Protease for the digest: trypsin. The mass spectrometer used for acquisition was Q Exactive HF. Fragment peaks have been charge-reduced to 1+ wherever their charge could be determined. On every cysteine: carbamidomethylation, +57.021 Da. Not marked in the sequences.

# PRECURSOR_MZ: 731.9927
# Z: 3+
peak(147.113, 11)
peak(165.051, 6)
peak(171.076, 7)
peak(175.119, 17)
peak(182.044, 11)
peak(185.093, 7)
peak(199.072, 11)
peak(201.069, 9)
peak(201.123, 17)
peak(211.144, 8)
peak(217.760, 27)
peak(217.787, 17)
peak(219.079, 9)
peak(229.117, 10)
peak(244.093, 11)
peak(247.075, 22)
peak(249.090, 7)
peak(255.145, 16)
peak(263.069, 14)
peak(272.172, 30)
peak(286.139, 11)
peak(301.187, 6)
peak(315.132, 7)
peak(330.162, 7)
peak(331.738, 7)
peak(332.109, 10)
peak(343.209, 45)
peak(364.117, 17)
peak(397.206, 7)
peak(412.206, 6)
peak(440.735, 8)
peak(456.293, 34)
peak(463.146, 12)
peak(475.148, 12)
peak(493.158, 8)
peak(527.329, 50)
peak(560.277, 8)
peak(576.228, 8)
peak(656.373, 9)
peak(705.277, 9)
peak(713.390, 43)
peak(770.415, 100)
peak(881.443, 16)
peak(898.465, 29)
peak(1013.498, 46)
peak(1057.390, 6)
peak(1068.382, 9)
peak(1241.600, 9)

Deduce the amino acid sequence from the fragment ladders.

The precursor sits at m/z 731.9927 with charge 3+, so the neutral mass is 2192.956 Da.

y series, read from the C-terminus, starting from water plus a proton (19.018):
y1 175.119: +156.101 = R
y2 272.172: +97.053 = P
y3 343.209: +71.037 = A
y4 456.293: +113.084 = L/I
y5 527.329: +71.036 = A
y6 656.373: +129.044 = E
y7 713.390: +57.017 = G
y8 770.415: +57.025 = G
y9 898.465: +128.050 = Q
y10 1013.498: +115.033 = D
y12 1241.600: +228.102 = a gap consistent with D + L/I, or E + V, or M + P, or N + N
Beyond the last y ion, up to the whole peptide (MH+): 952.36 = an open gap

b ladder as read from the N-terminus, with a proton (1.007) as the base:
b2 247.075: +246.068 = a gap consistent with D + M
b4 463.146: +216.071 = a gap consistent with D + T, or E + S
b5 576.228: +113.082 = L/I
b6 705.277: +129.049 = E
b ion 1068.382: +363.105 = an open gap

From b 705.277, y 1241.600 and the neutral mass: 248.09 = a gap consistent with M(+15.99) + T
From b 1068.382, y 1241.600 and the neutral mass: 115.01 = D
From b 1068.382, y 1013.498 and the neutral mass: 113.09 = L/I

Putting the steps together: [246.068 Da][216.071 Da]LE[248.09 Da]DLDQGGEALAPR. This is not a full sequence. L = Leu or Ile.

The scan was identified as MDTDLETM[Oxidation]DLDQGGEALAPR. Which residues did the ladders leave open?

Gap 246.068 -> MD (246.067)
Gap 216.071 -> TD (216.075)
Gap 248.09 -> TM[Oxidation] (248.083)
The whole peptide comes to 2192.957 Da, against 2192.956 measured.

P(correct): 0.98
Explained peaks:
175.119,y1
201.123,int DL-CO
219.079,a2
229.117,int DL
244.093,int DQ
247.075,b2
249.090,int TM[Oxidation]
255.145,y2-NH3
263.069,int M[Oxidation]D
272.172,y2
315.132,int GGEA
332.109,int DTD
343.209,y3
364.117,int TM[Oxidation]D
440.735,y9-H2O 2+
456.293,y4
463.146,b4
493.158,int ETM[Oxidation]D
527.329,y5
576.228,b5
656.373,y6
705.277,b6
713.390,y7
770.415,y8
881.443,y9-NH3
898.465,y9
1013.498,y10
1068.382,b9
1241.600,y12